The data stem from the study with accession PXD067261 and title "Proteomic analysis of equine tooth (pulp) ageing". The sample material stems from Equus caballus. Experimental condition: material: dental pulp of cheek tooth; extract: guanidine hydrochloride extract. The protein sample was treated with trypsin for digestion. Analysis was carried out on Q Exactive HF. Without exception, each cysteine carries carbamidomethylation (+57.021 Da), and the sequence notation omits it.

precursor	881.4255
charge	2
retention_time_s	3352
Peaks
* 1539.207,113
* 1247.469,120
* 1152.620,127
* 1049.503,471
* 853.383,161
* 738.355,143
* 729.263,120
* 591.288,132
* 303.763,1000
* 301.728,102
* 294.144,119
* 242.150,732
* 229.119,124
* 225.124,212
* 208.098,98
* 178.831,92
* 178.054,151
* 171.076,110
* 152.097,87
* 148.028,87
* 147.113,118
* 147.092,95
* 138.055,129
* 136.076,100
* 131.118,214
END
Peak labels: 242.150: b2, 1049.503: y9, 225.124: b2-NH3, 853.383: y7, 738.355: y6, 591.288: y5, 147.113: y1
Plausible peptides:
1. LQVEENPVDFGNSWK, probability 90%
Modifications: none | Backbone bonds with an ion: 6 of 14 | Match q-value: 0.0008 | From protein: von Willebrand factor (VWF, A0A9L0R734) | Taxon: Equus caballus | Measured neutral mass: 1760.836 Da | Stretches of unproven order: L1-Q2, V3-N6, P7-V8, G11-W14